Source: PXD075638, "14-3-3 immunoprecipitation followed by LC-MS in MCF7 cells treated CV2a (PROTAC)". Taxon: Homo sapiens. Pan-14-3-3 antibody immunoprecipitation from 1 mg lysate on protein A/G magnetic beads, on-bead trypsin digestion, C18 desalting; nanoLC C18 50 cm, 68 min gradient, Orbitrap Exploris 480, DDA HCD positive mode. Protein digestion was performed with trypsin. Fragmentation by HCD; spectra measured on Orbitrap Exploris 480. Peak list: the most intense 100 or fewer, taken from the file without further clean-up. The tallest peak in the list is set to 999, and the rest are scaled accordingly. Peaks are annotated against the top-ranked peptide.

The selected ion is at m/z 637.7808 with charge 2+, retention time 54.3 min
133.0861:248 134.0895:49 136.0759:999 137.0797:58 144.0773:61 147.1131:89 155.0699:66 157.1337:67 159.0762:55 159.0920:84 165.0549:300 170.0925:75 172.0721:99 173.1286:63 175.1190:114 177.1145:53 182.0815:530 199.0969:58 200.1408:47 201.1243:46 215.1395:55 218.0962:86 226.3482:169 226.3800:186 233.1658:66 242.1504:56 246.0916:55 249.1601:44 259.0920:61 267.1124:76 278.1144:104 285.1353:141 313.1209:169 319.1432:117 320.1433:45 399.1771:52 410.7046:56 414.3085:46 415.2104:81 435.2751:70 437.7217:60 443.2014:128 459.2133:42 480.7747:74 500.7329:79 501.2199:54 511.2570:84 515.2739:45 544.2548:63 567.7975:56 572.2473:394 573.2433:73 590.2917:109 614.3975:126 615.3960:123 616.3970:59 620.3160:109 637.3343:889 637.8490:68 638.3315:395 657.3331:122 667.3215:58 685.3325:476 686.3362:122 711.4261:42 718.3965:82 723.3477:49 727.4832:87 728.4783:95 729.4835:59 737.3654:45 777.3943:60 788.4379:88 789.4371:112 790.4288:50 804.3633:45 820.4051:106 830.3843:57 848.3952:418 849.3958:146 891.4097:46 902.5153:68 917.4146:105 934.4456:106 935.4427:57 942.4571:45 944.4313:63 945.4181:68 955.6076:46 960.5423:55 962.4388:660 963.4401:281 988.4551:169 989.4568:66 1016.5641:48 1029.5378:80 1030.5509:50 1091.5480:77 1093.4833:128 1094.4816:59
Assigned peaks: y1+ +Y (182.0815); y2+ +M (313.1209); b2+ +AS (159.0762); b4+ +FH (443.2014); b5+ +E (572.2473); b6+ +L (685.3325); b7+ +Y (848.3952); b8+ +N (962.4388); b9+ +M (1093.4833); b6-H2O+ (667.3215); b7-H2O+ (830.3843); b8-H2O+ (944.4313); b8-NH3+ (945.4181); a4+ (415.2104); a5+ (544.2548); a6+ (657.3331); a7+ (820.4051); a8+ (934.4456); imm Y (136.0759); imm Y iso1 (137.0797); b6+ iso1 (686.3362); b7+ iso1 (849.3958); a8+ iso1 (935.4427); b8+ iso1 (963.4401); b9+ iso1 (1094.4816)
Suggested sequence: ASFHELYNMY - very strong
Elemental formula: C59H79N13O17S | Calculated mass: 1273.5438 Da | Backbone bonds with an ion: 7 of 9 | Source protein: Unconventional myosin-VI (MYO6, Q9UM54) | Residues: 709-718 | Taxon: Homo sapiens | Peptide ends: one end was not made by the enzyme